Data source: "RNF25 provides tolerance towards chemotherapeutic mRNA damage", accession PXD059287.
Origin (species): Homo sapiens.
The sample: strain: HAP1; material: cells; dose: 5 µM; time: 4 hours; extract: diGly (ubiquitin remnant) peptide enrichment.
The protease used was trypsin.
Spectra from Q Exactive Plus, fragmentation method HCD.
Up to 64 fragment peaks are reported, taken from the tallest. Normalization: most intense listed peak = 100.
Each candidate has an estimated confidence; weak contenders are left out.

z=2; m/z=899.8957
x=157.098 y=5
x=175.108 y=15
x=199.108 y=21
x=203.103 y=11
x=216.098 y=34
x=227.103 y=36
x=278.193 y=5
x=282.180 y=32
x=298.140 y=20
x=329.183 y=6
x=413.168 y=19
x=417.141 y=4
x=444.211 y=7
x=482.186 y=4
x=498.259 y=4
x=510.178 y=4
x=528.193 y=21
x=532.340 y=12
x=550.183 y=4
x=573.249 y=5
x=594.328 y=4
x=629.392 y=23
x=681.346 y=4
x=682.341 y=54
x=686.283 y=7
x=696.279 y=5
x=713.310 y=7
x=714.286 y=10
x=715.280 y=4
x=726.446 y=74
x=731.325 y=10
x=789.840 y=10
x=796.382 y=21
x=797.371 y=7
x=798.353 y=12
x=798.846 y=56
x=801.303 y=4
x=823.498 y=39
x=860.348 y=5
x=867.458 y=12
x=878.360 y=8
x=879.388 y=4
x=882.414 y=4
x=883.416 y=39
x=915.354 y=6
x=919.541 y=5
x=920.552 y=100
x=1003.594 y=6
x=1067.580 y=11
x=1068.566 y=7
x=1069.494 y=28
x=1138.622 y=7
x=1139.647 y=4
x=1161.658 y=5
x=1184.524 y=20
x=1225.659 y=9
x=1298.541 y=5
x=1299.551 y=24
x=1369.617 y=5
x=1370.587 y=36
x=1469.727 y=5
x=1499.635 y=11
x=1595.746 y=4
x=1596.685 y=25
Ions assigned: 282.180 [y2]; 498.259 [y4]; 682.341 [y6]; 796.382 [y7]; 883.416 [y8]; 1069.494 [y9]; 1184.524 [y10]; 1299.551 [y11]; 1370.587 [y12]; 1499.635 [y13]; 1596.685 [y14]; 798.846 [y14^2]; 203.103 [b2]; 789.840 [y14-H2O^2]; 175.108 [a2]; 298.140 [PEA internal]; 413.168 [PEAD internal]; 417.141 [DDW internal]; 528.193 [PEADD internal]
Suggested sequence: TTPEADDWSNPSSEPR[Label:13C(6)15N(4)]
Posterior probability: 0.99
PTMs: a heavy SILAC label on R16
Molecular formula: C68[13C]6H109N17[15N]4O31
Monoisotopic mass: 1797.7681 Da
Mass error: +4.9 ppm
Share of listed intensity explained: 44%
Backbone bonds with an ion: 11 of 15
Protein's organism: Homo sapiens
Precursor neutral mass: 1797.777 Da
Residues the ladder does not order: P11-S12, S13-E14, P15-R16